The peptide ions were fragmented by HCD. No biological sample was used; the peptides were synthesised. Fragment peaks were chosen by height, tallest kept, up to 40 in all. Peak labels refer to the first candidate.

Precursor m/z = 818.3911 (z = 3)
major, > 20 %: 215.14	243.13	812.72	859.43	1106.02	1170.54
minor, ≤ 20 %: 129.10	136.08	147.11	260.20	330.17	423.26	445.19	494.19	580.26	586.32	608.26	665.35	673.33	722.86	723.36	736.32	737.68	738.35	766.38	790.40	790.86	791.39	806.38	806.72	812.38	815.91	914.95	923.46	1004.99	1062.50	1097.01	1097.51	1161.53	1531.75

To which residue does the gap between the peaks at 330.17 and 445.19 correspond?
The observed gap, 115.02, agrees with the residue mass of aspartate (D), 115.03.

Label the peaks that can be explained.
147.11 [y(1) +K], 260.20 [y(2) +I], 423.26 [y(3) +Y], 586.32 [y(4) +Y], 665.35 [y(10)++], 722.86 [y(11)++ +D], 1531.75 [y(12) +S], 766.38 [y(12)++], 815.91 [y(13)++ +V], 859.43 [y(14)++ +S], 923.46 [y(15)++ +Q], 1004.99 [y(16)++ +Y], 1062.50 [y(17)++ +D], 1106.02 [y(18)++ +S], 737.68 [y(18)+++], 1170.54 [y(19)++ +E], 243.13 [b(2) +IE], 330.17 [b(3) +S], 445.19 [b(4) +D], 608.26 [b(5) +Y], 736.32 [b(6) +Q], 129.10 [y(1)-H2O], 914.95 [y(15)-NH3++], 1097.01 [y(18)-H2O++], 1161.53 [y(19)-H2O++], 215.14 [a(2)], 580.26 [a(5)], 812.38 [precursor-H2O+++], 812.72 [precursor-NH3+++], 494.19 [internal SDYQ], 136.08 [imm Y], 723.36 [y(11)++ iso1], 1097.51 [y(18)-H2O++ iso1]

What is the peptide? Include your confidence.
IESDYQSVSDLC(+57.02)KDQVYYIK
Chance of being right: 0.99